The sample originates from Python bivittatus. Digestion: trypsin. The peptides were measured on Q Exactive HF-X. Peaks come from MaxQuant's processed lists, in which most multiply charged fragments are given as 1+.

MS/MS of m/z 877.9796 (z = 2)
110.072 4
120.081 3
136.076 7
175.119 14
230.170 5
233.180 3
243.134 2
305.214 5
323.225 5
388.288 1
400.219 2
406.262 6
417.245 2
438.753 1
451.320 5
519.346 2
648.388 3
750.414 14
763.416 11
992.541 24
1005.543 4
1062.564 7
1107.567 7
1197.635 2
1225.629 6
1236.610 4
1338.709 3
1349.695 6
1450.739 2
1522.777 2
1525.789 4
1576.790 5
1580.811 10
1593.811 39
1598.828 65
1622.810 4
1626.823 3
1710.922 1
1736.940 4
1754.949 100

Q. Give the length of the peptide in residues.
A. 12 residues.

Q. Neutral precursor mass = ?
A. It comes to 1753.945 Da, via (m/z − 1.00728) × 2.

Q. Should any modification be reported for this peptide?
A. Yes, the peptide carries a TMTpro tag on the N-terminus.

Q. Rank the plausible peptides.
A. (tmtpro)-TLEDLEGYILER
Conf.: almost certain, 99%
Also possible: nothing close

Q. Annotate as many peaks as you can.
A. 175.119 y1; 417.245 y3; 750.414 y6; 992.541 y8; 1107.567 y9; 1236.610 y10; 1349.695 y11; 406.262 b1; 519.346 b2; 648.388 b3; 763.416 b4; 1005.543 b6; 1062.564 b7; 1225.629 b8; 1338.709 b9; 400.219 y3-NH3; 1197.635 a8; 1754.949 precursor; 136.076 Y immonium; 305.214 cleaved tag

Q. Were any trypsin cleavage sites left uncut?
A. No site was missed.